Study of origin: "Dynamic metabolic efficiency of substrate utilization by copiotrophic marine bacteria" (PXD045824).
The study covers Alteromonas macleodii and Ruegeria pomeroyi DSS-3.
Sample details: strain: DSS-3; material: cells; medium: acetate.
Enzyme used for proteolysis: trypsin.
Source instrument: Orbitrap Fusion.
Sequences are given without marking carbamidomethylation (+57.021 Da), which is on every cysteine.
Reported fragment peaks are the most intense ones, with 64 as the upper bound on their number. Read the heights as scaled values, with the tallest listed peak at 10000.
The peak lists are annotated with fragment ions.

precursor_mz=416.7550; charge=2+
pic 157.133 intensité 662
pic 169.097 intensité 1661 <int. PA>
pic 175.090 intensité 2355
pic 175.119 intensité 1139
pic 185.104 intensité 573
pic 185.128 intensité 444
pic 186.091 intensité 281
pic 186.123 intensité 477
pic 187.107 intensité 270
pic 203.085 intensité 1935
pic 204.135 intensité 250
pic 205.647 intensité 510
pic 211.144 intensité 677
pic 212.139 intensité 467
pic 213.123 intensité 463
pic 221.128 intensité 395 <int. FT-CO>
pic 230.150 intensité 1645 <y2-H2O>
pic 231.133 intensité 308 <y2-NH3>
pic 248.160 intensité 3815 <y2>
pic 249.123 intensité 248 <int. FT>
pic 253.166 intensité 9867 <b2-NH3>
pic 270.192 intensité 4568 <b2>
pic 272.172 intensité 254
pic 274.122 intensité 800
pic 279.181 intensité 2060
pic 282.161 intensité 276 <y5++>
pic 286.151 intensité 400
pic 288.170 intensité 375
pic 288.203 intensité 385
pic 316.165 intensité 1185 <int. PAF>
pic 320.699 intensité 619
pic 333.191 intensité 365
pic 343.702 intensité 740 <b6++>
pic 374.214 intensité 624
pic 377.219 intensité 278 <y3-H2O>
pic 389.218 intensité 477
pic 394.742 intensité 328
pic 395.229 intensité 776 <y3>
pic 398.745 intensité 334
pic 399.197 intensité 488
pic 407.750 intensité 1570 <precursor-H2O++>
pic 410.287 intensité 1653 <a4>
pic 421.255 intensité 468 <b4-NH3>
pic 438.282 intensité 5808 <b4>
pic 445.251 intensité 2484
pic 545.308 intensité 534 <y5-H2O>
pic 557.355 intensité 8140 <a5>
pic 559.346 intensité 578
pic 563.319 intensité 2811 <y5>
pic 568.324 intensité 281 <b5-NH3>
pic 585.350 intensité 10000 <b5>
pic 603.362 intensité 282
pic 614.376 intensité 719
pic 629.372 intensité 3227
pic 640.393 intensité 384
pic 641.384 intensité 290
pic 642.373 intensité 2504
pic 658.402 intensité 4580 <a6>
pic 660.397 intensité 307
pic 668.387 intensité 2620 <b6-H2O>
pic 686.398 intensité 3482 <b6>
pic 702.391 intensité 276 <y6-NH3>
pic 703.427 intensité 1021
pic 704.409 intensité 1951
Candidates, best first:
- LRPAFTK (95%)
Molecular formula: C39H65N11O9
Calculated mass: 831.4967 Da
Error: -1.5 ppm
Matched intensity: 68%
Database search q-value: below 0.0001
Protein's organism: Ruegeria pomeroyi
Measured neutral mass: 831.495 Da
Residues whose order the peaks leave open: L1-R2, P3-A4